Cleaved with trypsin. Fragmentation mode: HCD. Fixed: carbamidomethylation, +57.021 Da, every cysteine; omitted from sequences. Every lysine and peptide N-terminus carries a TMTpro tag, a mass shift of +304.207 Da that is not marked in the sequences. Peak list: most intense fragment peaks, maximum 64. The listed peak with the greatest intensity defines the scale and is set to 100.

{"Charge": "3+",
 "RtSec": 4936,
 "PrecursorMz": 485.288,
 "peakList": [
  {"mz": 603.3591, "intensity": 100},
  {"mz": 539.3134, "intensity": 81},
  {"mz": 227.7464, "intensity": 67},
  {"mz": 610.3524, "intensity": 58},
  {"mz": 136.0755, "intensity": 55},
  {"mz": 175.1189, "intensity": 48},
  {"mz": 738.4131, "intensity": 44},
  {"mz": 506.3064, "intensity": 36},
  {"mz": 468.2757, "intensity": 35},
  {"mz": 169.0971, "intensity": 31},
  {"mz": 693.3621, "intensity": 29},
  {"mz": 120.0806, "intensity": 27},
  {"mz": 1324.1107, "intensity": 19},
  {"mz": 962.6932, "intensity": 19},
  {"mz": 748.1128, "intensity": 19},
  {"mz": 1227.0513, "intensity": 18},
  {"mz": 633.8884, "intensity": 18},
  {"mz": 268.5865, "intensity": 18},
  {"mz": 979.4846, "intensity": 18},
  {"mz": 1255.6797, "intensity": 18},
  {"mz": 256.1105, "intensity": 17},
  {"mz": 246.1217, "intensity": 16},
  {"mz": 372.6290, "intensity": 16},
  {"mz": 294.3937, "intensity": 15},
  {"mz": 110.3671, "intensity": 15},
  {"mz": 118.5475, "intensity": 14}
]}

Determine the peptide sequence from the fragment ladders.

Converting the precursor at m/z 485.288 (3+) to neutral mass gives 1452.842 Da.

From the C-terminus, the y series, with water plus one proton (19.018) as its origin:
y1 175.1189: +156.1011 = R
y ion 506.3064: +331.1875 = a gap, left open
y ion 603.3591: +97.0527 = P
MH+ minus the last y ion: 850.49 = a gap, left open

Series: b; read from: N-terminus; start: a proton (1.007):
b1 468.2757: +467.2684 = Y with the terminal +304.21
b2 539.3134: +71.0377 = A
b3 610.3524: +71.0390 = A
b4 738.4131: +128.0607 = Q

From b 738.4131, y 603.3591 and the neutral mass: 113.08 = L/I

Sequence with mass gaps: YAAQLP<gap 331.1875>R. I and L are not distinguished.

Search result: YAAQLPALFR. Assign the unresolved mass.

ALF accounts for the 331.1875 gap (calc. 331.190).
Its calculated mass is 1452.841 Da, and the precursor gives 1452.842.

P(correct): 0.99
Ion assignments:
  175.12 y1
  506.31 y4
  603.36 y5
  468.28 b1
  539.31 b2
  610.35 b3
  738.41 b4
  169.10 int. PA
  120.08 immonium F
  136.08 immonium Y